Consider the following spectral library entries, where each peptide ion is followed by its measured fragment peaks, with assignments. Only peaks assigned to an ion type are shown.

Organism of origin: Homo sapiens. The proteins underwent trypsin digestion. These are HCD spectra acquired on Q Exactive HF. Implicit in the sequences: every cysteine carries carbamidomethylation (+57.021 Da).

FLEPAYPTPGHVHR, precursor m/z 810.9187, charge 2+
  102.055[0.01] <imm E>
  110.072[0.06] <imm H>
  120.081[0.24] <imm F>
  127.087[0.02] <internal PG-CO>
  136.076[0.20] <imm Y>
  141.102[0.09] <internal PA-CO>
  155.082[0.02] <internal PG>
  169.097[0.43] <internal PA>
  171.113[0.02] <internal PT-CO>
  175.119[0.14] <y1>
  199.108[0.05] <internal PT>
  215.139[0.02] <internal LE-CO>
  233.128[0.01] <internal YP-CO>
  233.165[0.42] <a2>
  243.134[0.02] <internal LE>
  261.123[0.02] <internal YP>
  261.160[0.24] <b2>
  280.128[0.02] <internal EPA-H2O>
  298.140[0.02] <internal EPA>
  312.178[0.07] <y2>
  332.160[0.20] <internal PAY>
  390.202[0.06] <b3>
  441.739[0.02] <y8-H2O(2+)>
  450.744[0.05] <y8(2+)>
  532.279[0.09] <y9(2+)>
  548.306[0.01] <y4>
  558.296[0.02] <b5>
  607.314[0.01] <y11-H2O(2+)>
  616.320[0.11] <y11(2+)>
  702.381[0.26] <y6>
  803.425[0.05] <y7>
  882.471[0.03] <y8-H2O>
  883.455[0.02] <y8-NH3>
  900.481[1.00] <y8>
  1063.544[0.15] <y9>
  1134.578[0.08] <y10>
  1231.635[0.34] <y11>
  1360.688[0.02] <y12>
Conf.: 99%